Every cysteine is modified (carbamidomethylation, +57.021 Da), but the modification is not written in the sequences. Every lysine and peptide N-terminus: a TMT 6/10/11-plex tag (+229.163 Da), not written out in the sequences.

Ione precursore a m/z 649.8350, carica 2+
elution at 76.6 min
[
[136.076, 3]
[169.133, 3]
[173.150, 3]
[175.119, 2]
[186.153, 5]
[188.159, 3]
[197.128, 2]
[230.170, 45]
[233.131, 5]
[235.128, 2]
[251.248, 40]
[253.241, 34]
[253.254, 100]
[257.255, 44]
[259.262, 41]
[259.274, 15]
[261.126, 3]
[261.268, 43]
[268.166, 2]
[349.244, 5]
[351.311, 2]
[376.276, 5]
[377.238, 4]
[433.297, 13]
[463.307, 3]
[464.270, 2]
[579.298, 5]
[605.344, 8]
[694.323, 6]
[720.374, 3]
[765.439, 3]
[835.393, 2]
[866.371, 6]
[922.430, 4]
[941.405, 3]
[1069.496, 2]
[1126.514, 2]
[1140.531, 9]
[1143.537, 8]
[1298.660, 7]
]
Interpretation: FSDDGDGK (0.90)
Mods: only the fixed ones
Elemental formula: C50[13C]8H89N11[15N]2O20
Matched intensity: 23%
Bonds covered: 6 of 7
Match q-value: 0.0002
Organism: Mytilus galloprovincialis
Observed mass: 1297.655 Da
Order taken from the database: G5-D6
Assigned peaks: y1 376.276; y2 433.297; y4 605.344; y5 720.374; y6 835.393; y7 922.430; b1 377.238; b2 464.270; b3 579.298; b4 694.323; b6 866.371; a1 349.244; p 1298.660; cleaved tag 230.170

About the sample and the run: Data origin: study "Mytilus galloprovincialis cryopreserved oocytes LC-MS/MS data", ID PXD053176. Origin (species): Mytilus galloprovincialis. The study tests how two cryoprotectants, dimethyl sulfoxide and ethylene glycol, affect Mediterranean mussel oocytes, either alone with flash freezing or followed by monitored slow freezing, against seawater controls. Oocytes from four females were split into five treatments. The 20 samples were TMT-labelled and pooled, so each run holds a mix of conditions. The sample: material: oocytes; multiplexed conditions: seawater control, DMSO 1.5 M, ethylene glycol 1.5 M, each cryoprotectant with flash freezing or monitored slow freezing; fraction: 3. Digestion enzyme: trypsin. Note that the instrument was LTQ Orbitrap Elite.